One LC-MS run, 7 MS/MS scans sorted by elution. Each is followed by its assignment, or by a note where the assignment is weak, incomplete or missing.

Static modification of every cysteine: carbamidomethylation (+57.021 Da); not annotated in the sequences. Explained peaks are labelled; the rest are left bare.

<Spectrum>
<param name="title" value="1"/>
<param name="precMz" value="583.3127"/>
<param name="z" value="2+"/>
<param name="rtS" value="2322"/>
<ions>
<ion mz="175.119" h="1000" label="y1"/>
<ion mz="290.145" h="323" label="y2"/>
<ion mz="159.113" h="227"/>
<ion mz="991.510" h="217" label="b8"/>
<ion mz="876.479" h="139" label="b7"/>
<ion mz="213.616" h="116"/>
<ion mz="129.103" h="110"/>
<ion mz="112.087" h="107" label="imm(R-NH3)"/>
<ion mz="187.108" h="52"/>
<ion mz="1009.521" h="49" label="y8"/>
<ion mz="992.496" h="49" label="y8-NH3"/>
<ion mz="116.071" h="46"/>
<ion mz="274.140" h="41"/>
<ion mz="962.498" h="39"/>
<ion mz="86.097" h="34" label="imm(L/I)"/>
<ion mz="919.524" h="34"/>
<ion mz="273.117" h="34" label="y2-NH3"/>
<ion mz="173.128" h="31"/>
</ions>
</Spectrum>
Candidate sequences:
1. RLGERLLDR, carrying a potassium ion in place of a proton (+37.956 Da) at an undetermined site, tentative

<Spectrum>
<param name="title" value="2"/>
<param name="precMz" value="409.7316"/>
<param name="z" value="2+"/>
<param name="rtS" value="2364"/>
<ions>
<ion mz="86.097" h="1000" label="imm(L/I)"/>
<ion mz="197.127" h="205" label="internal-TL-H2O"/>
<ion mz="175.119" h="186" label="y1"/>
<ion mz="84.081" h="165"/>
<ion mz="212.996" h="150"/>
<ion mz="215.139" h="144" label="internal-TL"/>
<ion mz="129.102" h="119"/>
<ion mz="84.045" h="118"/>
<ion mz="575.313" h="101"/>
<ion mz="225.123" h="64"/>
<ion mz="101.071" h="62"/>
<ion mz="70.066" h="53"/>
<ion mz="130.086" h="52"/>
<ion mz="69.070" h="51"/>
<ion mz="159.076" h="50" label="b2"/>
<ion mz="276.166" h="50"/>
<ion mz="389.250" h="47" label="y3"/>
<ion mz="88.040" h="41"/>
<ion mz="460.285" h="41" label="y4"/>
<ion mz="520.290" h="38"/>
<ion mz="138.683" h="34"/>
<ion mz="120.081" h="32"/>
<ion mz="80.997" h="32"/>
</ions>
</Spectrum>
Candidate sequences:
1. SAGAAATLR with an M+1 precursor, fair

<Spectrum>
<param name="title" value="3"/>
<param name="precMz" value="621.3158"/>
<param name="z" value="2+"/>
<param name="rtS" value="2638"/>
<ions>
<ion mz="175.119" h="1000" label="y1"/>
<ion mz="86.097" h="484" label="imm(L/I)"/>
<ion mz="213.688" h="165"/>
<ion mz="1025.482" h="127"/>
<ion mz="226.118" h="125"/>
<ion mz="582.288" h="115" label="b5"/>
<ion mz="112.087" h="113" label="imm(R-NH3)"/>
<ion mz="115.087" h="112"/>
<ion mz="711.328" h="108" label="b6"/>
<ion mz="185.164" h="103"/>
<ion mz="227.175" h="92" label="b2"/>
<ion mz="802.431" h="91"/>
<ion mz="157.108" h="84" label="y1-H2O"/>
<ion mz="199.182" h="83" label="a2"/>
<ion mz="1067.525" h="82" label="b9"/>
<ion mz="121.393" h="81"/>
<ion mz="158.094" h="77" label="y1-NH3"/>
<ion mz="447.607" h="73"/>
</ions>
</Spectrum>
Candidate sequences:
1. IIAFDEEARR with a sodium ion in place of a proton (+21.982 Da); the site is not settled, tentative

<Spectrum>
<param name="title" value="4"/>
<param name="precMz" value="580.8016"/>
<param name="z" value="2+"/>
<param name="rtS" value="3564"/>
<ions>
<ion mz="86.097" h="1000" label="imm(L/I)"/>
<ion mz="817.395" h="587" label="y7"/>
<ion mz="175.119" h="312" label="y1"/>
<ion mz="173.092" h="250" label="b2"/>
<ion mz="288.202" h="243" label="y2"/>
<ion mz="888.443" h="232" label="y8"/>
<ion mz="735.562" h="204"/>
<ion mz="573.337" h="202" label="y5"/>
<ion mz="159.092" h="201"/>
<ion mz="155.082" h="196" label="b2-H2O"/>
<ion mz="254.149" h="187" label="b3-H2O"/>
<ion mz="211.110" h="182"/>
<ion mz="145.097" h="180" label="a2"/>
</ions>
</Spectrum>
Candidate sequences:
1. ATVADEVGELR with an M+1 precursor, firm
Molecular formula: C48H82N14O19
Cleavages seen: 6 of 10

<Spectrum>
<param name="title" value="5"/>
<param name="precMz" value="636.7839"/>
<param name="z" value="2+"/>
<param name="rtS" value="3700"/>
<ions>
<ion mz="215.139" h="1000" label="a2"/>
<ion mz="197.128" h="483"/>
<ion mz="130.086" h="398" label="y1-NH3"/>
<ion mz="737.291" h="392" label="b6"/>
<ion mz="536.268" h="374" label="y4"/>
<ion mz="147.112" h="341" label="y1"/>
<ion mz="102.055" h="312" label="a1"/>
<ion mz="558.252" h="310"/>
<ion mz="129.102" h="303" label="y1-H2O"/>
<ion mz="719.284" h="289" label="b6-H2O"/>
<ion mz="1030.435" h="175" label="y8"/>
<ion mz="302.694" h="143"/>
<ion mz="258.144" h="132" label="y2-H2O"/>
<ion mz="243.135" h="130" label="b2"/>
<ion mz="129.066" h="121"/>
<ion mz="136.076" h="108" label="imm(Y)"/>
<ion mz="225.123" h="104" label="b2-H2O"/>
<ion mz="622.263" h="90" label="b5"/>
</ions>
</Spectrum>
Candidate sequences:
1. EIELDDPYEK and a sodium ion in place of a proton (+21.982 Da), position not fixed by the fragments, tentative

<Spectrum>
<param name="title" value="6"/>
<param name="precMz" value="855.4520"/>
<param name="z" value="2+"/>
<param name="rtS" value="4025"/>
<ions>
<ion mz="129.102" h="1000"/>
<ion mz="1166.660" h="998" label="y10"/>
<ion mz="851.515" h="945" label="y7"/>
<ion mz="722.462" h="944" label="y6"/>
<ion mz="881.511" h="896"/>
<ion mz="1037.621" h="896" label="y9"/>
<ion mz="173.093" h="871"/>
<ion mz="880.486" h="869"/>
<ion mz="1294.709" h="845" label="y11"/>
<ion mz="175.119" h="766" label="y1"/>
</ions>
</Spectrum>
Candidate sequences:
1. NGSGVQESVEHVLVVR with an M+1 precursor, good
2. N[Deamidated]GSGVQESVEHVLVVR, speculative
Molecular formula: C72H121N23O25
Cleavages seen: 6 of 15

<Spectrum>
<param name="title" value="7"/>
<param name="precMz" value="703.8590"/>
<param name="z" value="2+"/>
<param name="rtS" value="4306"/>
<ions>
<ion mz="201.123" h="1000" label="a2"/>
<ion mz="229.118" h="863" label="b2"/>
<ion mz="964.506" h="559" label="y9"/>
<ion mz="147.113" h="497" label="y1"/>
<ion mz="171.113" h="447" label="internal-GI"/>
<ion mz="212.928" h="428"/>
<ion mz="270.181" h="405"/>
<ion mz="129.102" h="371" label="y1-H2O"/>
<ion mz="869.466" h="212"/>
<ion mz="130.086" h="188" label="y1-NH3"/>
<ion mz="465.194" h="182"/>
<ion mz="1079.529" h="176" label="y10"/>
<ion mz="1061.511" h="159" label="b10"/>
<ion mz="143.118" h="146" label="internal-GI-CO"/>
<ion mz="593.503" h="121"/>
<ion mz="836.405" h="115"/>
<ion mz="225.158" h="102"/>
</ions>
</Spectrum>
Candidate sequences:
1. VEVDPLTGIDQAK and a sodium ion in place of a proton (+21.982 Da), position not fixed by the fragments, tentative

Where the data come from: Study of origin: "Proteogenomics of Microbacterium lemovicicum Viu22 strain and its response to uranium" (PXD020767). The sample was taken from Microbacterium sp. LEw-1055. Sample conditions: strain: Viu22. Proteins were proteolysed with trypsin. The data come from Q Exactive HF.